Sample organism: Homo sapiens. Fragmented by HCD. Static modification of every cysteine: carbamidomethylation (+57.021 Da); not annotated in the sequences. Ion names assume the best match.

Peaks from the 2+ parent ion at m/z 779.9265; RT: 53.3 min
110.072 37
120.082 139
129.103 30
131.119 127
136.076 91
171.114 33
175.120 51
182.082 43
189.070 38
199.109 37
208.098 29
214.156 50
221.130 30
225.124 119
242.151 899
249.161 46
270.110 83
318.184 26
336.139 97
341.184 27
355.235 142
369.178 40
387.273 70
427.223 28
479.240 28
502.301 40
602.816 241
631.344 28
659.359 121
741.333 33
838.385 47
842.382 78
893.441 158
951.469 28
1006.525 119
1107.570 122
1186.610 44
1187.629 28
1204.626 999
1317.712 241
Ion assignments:
175.12,y1+
387.27,y3+
502.30,y4+
631.34,y5+
893.44,y7+
1006.53,y8+
1107.57,y9+
1204.63,y10+
602.82,y10++
1317.71,y11+
659.36,y11++
242.15,b2+
355.24,b3+
1186.61,y10-H2O+
225.12,b2-NH3+
214.16,a2+
171.11,internal-PT-CO
199.11,internal-PT
427.22,internal-PTLD
120.08,imm F
Top hit: LQLPTLDFEDVLR (prob. 99%)
Molecular formula: C71H115N17O22; Intensity explained: 79%; Precursor neutral mass: 1557.838 Da; Order taken from the database: L1-Q2, D7-F8, V11-L12